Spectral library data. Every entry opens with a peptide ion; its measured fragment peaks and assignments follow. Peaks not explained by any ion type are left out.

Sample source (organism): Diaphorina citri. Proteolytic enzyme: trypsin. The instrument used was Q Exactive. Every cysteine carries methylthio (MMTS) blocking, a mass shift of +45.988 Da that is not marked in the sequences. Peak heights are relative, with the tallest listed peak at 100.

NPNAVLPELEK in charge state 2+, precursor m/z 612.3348
'86.10' '100' immonium L/I
'102.05' '10' immonium E
'129.10' '65' y1-H2O+
'130.09' '27' y1-NH3+
'147.11' '38' y1+
'184.11' '16' a2+
'195.08' '30' b2-NH3+
'212.10' '42' b2+
'227.10' '15' internal-PE
'283.14' '16' internal-PNA
'309.12' '25' b3-NH3+
'340.19' '14' internal-LPE
'380.15' '18' b4-NH3+
'389.24' '13' y3+
'397.18' '14' b4+
'555.31' '30' y10++
'615.33' '91' y5+
'728.42' '51' y6+
'827.48' '23' y7+
'898.52' '31' y8+
'1012.57' '18' y9+
Conf.: 0.99

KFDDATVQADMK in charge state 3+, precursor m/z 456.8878
'101.07' '43' immonium Q
'104.05' '15' immonium M
'120.08' '56' immonium F
'129.10' '100' y1-H2O+
'130.09' '37' y1-NH3+
'147.11' '57' y1+
'278.15' '73' y2+
'315.13' '15' internal-QAD
'391.20' '20' b3+
'393.18' '17' y3+
'464.22' '26' y4+
'574.27' '14' y5-H2O+
'575.25' '34' y5-NH3+
'577.26' '14' b5+
'592.27' '23' y5+
'660.30' '24' b6-H2O+
'678.31' '22' b6+
Conf.: 0.99

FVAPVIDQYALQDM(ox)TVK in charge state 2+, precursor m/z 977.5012
'136.08' '19' immonium Y
'169.10' '33' internal-AP
'169.13' '87' internal-PV-CO
'197.13' '100' internal-PV
'219.15' '85' a2+
'244.09' '27' internal-DQ
'247.14' '97' b2+
'268.17' '52' internal-VAP
'310.21' '40' internal-PVI
'318.18' '35' b3+
'381.25' '16' internal-APVI
'415.23' '18' b4+
'425.24' '47' internal-PVID
'430.27' '19' y4-CH4SO+
'494.26' '22' y4+
'553.30' '15' internal-PVIDQ
'609.29' '33' y5+
'737.35' '27' y6+
'818.92' '59' y14++
'850.43' '48' y7+
'921.48' '64' y8+
'1020.54' '17' y9-CH4SO+
'1084.54' '53' y9+
'1195.55' '21' y10-NH3+
'1212.58' '43' y10+
'1263.62' '42' y11-CH4SO+
'1327.62' '90' y11+
'1376.70' '28' y12-CH4SO+
'1440.70' '73' y12+
'1636.82' '25' y14+
'1707.84' '19' y15+
Conf.: 0.99

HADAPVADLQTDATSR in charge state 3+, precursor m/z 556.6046
'175.12' '21' y1+
'187.07' '19' internal-AD
'209.10' '25' b2+
'242.15' '12' internal-LQ
'245.12' '8' y2-NH3+
'246.61' '18' b5++
'262.15' '7' y2+
'306.12' '22' b3-H2O+
'324.13' '24' b3+
'363.20' '19' y3+
'380.68' '9' y7-H2O++
'383.19' '14' internal-DAPV
'395.17' '95' b4+
'434.24' '71' y4+
'492.22' '17' b5+
'549.26' '40' y5+
'591.29' '68' b6+
'650.31' '100' y6+
'662.32' '18' b7+
'760.36' '30' y7-H2O+
'761.34' '25' y7-NH3+
'777.35' '87' b8+
'891.45' '15' y8+
Conf.: 0.99